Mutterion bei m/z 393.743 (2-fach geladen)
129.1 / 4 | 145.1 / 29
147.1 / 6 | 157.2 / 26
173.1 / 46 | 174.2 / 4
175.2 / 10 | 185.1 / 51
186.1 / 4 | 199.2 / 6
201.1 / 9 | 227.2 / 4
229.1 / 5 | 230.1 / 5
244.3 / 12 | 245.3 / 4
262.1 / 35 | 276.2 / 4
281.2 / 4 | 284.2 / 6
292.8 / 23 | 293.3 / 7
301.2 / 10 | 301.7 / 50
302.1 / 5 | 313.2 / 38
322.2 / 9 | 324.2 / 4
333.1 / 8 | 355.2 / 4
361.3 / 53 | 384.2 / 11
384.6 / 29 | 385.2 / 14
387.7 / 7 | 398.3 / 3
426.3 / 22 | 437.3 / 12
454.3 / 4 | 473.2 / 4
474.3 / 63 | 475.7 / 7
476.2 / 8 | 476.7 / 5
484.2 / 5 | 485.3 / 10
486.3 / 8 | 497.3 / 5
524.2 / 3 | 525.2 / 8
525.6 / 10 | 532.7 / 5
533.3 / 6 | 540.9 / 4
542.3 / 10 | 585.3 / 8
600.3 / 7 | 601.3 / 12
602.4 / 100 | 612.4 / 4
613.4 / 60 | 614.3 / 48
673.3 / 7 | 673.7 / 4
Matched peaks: 157.2 = a2 or y1-H2O | 175.2 = y1 | 185.1 = b2 | 244.3 = y2-H2O | 262.1 = y2 | 301.7 = y5^2+ | 313.2 = b3 | 361.3 = y3 | 384.6 = prec-H2O^2+ | 398.3 = a4 | 426.3 = b4 | 474.3 = y4 | 497.3 = a5 | 602.4 = y5 | 612.4 = b6
ID: LAQLVSR [98%]
Chemical formula: C34H63N11O10
Monoisotopic mass: 785.4759 Da
Intensity explained: 50%
Backbone bonds with an ion: 5 of 6
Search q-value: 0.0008
Precursor neutral mass: 785.471 Da
Order not shown by the fragments: L1-A2

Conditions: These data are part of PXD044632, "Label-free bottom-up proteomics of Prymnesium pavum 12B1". This sample is of Prymnesium parvum origin. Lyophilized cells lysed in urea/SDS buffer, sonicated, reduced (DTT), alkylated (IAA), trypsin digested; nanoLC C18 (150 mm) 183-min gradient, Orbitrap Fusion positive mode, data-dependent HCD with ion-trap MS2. Conditions of this sample: strain: 12B1; material: lyophilized cell pellet; extract: tryptic peptides (urea/SDS lysate). Cleaved with trypsin. Instrument: Orbitrap Fusion, CID. The fragment scans are low resolution (about ±0.5 m/z).